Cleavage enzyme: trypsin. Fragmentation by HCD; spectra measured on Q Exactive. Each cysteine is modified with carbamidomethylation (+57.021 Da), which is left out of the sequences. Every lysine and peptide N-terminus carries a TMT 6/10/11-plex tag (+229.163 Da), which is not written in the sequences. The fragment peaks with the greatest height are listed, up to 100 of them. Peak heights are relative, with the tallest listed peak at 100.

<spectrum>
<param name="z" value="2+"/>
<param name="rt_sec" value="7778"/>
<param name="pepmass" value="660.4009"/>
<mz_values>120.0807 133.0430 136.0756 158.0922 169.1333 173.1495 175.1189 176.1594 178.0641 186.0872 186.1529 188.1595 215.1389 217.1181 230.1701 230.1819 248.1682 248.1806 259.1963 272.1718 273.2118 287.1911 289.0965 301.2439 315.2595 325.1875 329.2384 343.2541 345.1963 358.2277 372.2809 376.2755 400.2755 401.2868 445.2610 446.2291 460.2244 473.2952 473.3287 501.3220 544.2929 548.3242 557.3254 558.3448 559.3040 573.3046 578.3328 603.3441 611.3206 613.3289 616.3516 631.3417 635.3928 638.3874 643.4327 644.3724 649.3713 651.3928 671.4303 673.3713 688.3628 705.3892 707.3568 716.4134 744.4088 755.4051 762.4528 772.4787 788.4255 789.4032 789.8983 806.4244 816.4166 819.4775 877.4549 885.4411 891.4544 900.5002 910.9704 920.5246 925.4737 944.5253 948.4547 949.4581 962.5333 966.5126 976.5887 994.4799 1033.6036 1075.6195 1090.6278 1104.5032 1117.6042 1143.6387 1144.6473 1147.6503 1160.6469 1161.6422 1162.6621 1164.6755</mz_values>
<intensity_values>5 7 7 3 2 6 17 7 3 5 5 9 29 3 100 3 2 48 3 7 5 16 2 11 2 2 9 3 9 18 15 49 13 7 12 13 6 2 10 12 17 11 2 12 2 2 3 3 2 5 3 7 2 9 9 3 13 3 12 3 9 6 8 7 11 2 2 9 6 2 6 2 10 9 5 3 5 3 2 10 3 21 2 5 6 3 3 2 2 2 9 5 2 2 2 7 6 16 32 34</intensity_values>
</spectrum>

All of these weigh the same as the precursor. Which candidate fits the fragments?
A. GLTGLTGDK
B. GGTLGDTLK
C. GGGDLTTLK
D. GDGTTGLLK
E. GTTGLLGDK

The answer is GLTGLTGDK, option A.

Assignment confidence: 99%
Explained peaks: 230.1701 tag ion | 259.1963 a1 | 287.1911 b1 | 325.1875 y4(2+) | 372.2809 a2 | 376.2755 y1 | 400.2755 b2 | 473.2952 y2-H2O | 473.3287 a3 | 501.3220 b3 | 548.3242 y3 | 558.3448 b4 | 643.4327 a5 | 649.3713 y4 | 651.3928 p-H2O(2+) | 671.4303 b5 | 762.4528 y5 | 772.4787 b6 | 819.4775 y6 | 920.5246 y7 | 944.5253 b8 | 1033.6036 y8